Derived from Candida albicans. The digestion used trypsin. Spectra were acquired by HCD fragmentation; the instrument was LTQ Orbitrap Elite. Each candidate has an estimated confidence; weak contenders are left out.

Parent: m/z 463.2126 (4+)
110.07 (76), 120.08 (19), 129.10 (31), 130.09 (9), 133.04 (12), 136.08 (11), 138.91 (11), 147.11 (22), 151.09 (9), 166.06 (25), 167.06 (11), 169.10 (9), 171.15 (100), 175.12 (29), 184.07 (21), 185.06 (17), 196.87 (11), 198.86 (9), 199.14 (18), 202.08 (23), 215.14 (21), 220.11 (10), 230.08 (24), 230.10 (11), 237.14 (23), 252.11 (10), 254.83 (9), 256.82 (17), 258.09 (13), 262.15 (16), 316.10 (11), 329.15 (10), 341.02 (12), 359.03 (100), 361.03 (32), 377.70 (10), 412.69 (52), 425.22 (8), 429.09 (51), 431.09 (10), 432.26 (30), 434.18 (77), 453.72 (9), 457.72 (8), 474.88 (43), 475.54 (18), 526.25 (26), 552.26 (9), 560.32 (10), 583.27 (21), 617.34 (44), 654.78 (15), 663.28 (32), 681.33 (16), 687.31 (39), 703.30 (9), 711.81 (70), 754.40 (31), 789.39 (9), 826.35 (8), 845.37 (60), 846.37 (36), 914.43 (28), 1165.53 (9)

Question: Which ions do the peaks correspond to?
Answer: 175.12 = y1; 262.15 = y2; 432.26 = y4; 560.32 = y5; 617.34 = y6; 754.40 = y7; 377.70 = y7++; 914.43 = y8; 457.72 = y8++; 526.25 = y9++; 1165.53 = y10; 583.27 = y10++; 663.28 = y11++; 711.81 = y12++; 474.88 = y12+++; 826.35 = y14++; 199.14 = b2; 654.78 = y11-NH3++; 703.30 = y12-NH3++; 171.15 = a2; 202.08 = ND-CO internal; 230.08 = ND internal; 230.10 = PC[+57.0215]-CO internal; 252.11 = NH internal; 258.09 = PC[+57.0215] internal; 329.15 = VND internal; 110.07 = immonium H; 133.04 = immonium C(cam)

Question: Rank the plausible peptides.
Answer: VVNDPC[+57.0215]NHC[+57.0215]HGQGISR
Confidence in the match: 0.99

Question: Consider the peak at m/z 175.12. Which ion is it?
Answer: It is y1 at m/z 175.12: the last residue (R), charge 1+.

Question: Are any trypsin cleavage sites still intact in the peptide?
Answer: Missed sites: 0.

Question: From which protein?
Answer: DnaJ-related protein SCJ1 (CAALFM_C601460CA, A0A1D8PPM1), residues 215 to 230.

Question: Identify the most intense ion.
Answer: m/z 171.15 = a2; the first 2 residues (VV), charge 1+, minus CO.